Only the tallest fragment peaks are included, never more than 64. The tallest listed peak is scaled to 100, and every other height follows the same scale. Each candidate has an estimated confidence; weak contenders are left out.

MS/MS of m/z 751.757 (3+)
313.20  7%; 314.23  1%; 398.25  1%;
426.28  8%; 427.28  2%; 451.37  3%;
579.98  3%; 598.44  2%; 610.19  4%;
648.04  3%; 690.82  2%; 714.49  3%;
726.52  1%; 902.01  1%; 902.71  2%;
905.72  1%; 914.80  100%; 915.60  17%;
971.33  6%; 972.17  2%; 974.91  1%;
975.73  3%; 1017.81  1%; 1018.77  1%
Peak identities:
m/z 451.37: y1
m/z 598.44: y2
m/z 726.52: y3
m/z 579.98: y4²⁺
m/z 914.80: y10²⁺
m/z 610.19: y10³⁺
m/z 971.33: y11²⁺
m/z 648.04: y11³⁺
m/z 714.49: y13³⁺
m/z 313.20: b3
m/z 426.28: b4
m/z 427.28: b4 M+1
Shortlist: {"[Acetyl]-AAQIPESDQIK[iTRAQ8plex]QFK[iTRAQ8plex]": 0.90}
Elemental formula: C87[13C]14H165N25[15N]2O30
Backbone bonds with an ion: 7 of 13
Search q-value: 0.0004
Protein match: Mitochondrial import inner membrane translocase subunit Tim9 (Timm9, Q9WV97)
Location: 2-15
Precursor neutral mass: 2252.249 Da
Stretches of unproven order: A2-Q3, P5-I10

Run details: Sample: Rattus rattus. Experimental condition: material: INS-1E insulinoma cells; strain: INS-1E. Digested with trypsin. Note that the data were acquired on LTQ Orbitrap Velos with CID fragmentation. MS2 resolution: low (0.5 m/z tolerance).